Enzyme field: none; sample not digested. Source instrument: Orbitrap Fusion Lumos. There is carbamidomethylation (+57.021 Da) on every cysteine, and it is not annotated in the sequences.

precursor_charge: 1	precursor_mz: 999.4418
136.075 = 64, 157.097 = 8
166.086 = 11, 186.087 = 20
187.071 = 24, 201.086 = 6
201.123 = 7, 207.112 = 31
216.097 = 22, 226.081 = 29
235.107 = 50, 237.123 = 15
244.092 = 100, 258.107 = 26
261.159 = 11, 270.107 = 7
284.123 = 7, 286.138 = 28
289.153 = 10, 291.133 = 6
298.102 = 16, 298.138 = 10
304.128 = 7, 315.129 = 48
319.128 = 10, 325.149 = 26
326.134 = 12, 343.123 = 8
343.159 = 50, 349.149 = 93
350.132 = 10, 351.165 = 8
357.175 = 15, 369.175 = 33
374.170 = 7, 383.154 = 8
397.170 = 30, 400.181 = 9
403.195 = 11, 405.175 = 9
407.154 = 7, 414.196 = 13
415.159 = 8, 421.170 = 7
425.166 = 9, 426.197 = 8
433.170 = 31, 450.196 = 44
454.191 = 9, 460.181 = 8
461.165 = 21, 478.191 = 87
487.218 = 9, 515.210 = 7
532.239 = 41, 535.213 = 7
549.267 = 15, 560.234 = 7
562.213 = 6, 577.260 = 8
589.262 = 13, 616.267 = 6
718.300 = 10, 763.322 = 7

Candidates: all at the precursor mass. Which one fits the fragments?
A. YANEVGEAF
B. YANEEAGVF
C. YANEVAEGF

A

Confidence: very strong
Ions assigned:
  349.15 b3
  478.19 b4
  136.08 Y immonium
  235.11 b2
  343.16 int(NEV)
  315.13 int(ANE)
  450.20 a4
  207.11 a2
  286.14 int(EVG)
  258.11 int(GEA)
  325.15 int(NEV-H2O)
  461.17 b4-NH3
  237.12 y2
  357.18 int(VGEA)
  549.27 a5
  414.20 int(ANEV)
  166.09 y1
  405.18 y4-H2O
  400.18 int(NEVG)
  460.18 b4-H2O
  577.26 b5
  763.32 b7
  560.23 b5-NH3
  616.27 b6-H2O